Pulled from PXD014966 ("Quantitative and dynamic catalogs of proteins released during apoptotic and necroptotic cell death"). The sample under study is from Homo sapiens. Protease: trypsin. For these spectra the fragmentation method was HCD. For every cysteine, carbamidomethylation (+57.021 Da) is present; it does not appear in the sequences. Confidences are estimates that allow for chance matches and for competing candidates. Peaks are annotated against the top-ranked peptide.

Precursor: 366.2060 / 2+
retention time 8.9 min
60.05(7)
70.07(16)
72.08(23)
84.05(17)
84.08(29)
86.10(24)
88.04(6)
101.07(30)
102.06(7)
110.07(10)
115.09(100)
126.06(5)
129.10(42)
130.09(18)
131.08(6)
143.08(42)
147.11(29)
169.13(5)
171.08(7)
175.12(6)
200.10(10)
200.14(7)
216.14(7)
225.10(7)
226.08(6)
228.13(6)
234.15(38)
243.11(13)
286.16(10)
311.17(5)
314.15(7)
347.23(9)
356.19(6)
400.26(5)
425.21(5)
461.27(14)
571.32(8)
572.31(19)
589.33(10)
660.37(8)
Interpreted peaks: {"60.05": "imm(S)", "84.05": "imm(Q-17)", "84.08": "imm(K-17)", "86.10": "imm(L/I)", "101.07": "imm(Q)", "115.09": "a_2", "129.10": "y_1-18", "130.09": "y_1-17", "143.08": "b_2", "147.11": "y_1", "200.10": "AQ internal", "200.14": "NI-28 internal", "216.14": "y_2-18", "228.13": "NI internal", "234.15": "y_2", "243.11": "QN internal", "286.16": "y_5-18^2", "314.15": "AQN internal", "347.23": "y_3", "356.19": "QNI internal", "461.27": "y_4", "571.32": "y_5-18", "572.31": "y_5-17", "589.33": "y_5", "660.37": "y_6"}
Ranked matches: {"AAQNISK": "99%"}
Mods: none; Calculated monoisotopic mass: 730.3974 Da; Precursor error: +0.1 ppm; Bond coverage: 6 of 6; Source protein: Prohibitin-2 (PHB2, Q99623); Order not fixed by the main ion series: none